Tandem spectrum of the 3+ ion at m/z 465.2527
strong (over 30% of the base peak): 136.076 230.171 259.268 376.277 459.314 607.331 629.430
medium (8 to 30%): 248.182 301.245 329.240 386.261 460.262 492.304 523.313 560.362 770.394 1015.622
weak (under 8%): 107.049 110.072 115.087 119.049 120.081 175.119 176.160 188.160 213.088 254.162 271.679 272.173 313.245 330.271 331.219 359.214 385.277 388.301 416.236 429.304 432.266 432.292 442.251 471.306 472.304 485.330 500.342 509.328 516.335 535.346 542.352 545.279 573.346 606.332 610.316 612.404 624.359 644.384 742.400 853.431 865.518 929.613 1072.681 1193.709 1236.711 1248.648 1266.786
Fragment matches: b3 607.331; tag ion 230.171; y1 376.277; y2-CH4SO 459.314; immonium Y 136.076; b1 329.240; b2 492.304; y3-CH4SO 560.362; y2 523.313; a1 301.245; b4 770.394; a4 742.400; b5-H2O 853.431; y3 624.359
Candidate: [TMT6plex]-VYDYTM[Oxidation]K[TMT6plex]
Confidence in the match: very high
Modified residues: a TMT 6/10/11-plex tag on the N-terminus, oxidation on M6 and a TMT 6/10/11-plex tag on K7
Molecular formula: C58[13C]8H102N10[15N]2O18S
Theoretical neutral mass: 1392.7365 Da
Mass error: -0.2 ppm
Bonds covered: 6 of 6
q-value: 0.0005
Protein's organism: Bacillus subtilis
Precursor neutral mass: 1392.736 Da
Order not fixed by the main ion series: none

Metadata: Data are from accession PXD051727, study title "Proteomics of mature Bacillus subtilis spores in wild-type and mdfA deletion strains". The sample derives from Bacillus subtilis PY79. Conditions of this sample: strain: PY79; material: mature spores; extract: high pH reversed-phase peptide fraction; fraction: 4. The proteins had been digested by trypsin. Mass spectrometer: Orbitrap Fusion.